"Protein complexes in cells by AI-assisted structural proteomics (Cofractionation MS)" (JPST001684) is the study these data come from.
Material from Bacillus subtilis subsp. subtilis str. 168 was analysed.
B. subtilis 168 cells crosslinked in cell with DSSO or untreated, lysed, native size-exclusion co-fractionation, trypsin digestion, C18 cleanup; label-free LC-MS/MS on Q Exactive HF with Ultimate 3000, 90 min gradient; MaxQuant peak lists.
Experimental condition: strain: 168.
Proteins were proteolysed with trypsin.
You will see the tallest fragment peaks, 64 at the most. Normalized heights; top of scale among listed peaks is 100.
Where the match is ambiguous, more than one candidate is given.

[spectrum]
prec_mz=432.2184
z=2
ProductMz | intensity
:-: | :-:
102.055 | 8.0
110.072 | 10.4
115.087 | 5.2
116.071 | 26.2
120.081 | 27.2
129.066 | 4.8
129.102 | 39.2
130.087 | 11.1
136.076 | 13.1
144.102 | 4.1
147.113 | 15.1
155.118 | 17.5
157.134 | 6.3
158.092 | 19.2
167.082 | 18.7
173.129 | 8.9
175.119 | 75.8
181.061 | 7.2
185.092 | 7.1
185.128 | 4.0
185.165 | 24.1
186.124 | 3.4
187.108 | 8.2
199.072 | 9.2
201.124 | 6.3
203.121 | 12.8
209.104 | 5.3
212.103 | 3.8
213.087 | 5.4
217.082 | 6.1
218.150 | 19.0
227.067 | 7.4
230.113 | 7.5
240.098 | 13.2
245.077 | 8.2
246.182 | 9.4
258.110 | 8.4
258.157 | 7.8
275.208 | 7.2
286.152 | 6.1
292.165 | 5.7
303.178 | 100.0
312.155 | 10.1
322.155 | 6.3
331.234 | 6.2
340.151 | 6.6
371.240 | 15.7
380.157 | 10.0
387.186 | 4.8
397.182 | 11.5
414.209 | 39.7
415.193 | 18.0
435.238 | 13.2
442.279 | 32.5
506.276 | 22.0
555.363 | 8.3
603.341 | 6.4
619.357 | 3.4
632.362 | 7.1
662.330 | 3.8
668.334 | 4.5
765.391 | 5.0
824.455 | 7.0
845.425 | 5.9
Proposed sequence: EDIALM[Oxidation]R, probability 0.99
Modifications: oxidation on M6
Elemental formula: C35H62N10O13S
Precursor mass error: +0.5 ppm
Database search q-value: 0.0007
Protein's organism: Bacillus subtilis
Neutral mass: 862.422 Da
Residues whose order the peaks leave open: E1-D2
Ions assigned: {"y1": 175.119, "y2": 322.155, "y3": 435.238, "y4": 506.276, "y5": 619.357, "b2": 245.077, "y1-NH3": 158.092, "y2-CH4SO": 258.157, "y3-CH4SO": 371.240, "y4-CH4SO": 442.279, "y5-CH4SO": 555.363, "b2-H2O": 227.067, "b3-H2O": 340.151, "a1": 102.055, "a2": 217.082}